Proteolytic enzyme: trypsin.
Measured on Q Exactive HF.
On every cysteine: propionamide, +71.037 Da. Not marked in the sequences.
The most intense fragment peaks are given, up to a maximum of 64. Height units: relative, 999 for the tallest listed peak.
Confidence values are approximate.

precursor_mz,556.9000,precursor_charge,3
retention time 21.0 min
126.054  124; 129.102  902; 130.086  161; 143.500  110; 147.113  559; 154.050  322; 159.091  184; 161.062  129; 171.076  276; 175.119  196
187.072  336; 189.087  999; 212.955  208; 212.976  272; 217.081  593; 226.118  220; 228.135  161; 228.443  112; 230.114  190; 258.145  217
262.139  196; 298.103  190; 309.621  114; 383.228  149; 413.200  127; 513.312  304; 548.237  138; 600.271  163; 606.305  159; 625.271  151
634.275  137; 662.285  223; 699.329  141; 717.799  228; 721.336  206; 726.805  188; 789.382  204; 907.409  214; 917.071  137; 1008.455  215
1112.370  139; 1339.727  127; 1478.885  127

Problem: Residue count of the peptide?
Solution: Residues: 14.

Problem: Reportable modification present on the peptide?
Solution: No.

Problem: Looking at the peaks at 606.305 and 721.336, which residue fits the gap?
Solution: That is a gap of 115.031, so it matches aspartate (D) (residue mass 115.027).

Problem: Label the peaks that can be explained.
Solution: 189.087 [a2], 129.102 [y1-H2O], 217.081 [b2], 147.113 [y1], 187.072 [internal EG], 717.799 [y12-H2O 2+], 662.285 [y11 2+], 258.145 [internal KE], 1008.455 [y8], 907.409 [y7], 721.336 [y6], 262.139 [y2], 726.805 [y12 2+], 159.091 [immonium W], 130.086 [y1-NH3], 606.305 [y5]

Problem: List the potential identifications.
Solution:
1. SEEGEETWDSKEDK: secure, 99%

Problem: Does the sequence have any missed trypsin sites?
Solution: 1, after K11.

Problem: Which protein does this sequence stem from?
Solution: Eukaryotic translation initiation factor 4 gamma 1 (EIF4G1, F1MX04), residues 574 to 587.

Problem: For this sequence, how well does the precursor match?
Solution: Calculated m/z: 556.9006; error: -1.0 ppm.